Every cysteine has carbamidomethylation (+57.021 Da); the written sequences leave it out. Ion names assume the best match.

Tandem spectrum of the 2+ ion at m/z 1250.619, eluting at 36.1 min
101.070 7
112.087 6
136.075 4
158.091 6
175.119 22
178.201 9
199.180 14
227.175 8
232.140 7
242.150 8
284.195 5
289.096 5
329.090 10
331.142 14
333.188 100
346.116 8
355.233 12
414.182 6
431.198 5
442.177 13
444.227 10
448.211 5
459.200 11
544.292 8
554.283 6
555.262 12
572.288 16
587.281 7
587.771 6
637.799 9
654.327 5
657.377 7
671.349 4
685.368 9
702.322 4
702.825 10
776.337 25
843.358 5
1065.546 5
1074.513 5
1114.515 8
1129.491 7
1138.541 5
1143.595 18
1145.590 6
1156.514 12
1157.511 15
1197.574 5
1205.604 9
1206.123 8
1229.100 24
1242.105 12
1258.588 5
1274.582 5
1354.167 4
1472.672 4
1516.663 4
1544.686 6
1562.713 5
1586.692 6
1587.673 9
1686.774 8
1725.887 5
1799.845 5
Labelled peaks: y1 175.12, y2 232.14, y3 333.19, y4 448.21, y7 776.34, y11^2 587.28, y12 1274.58, y12^2 637.80, y13^2 702.32, b2 227.18, b3 355.23, b5 572.29, b6 685.37, y1-NH3 158.09, y11-NH3 1156.51, y15-NH3 1586.69, b5-H2O 554.28, b5-NH3 555.26, a2 199.18, a5 544.29, a6 657.38, p-NH3^2 1242.11, IQ internal 242.15, GLL internal 284.20, QC internal 289.10, CGL internal 331.14, QCG internal 346.12, CGLL internal 444.23, IQCG internal 459.20, Imm-Q 101.07, Imm-R-NH3 112.09, y11-NH3 13C 1157.51
Best candidate: LIQCGLLVAEETPGSRPACDTGR - 0.99
Share of listed intensity explained: 63%
Bonds covered: 12 of 22
Neutral mass: 2499.223 Da
Stretches of unproven order: C4-G5, L7-E10, P13-R16, P17-C19

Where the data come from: Sample details: run type: standard. Fragment ions were generated by HCD. Material: synthetic peptides.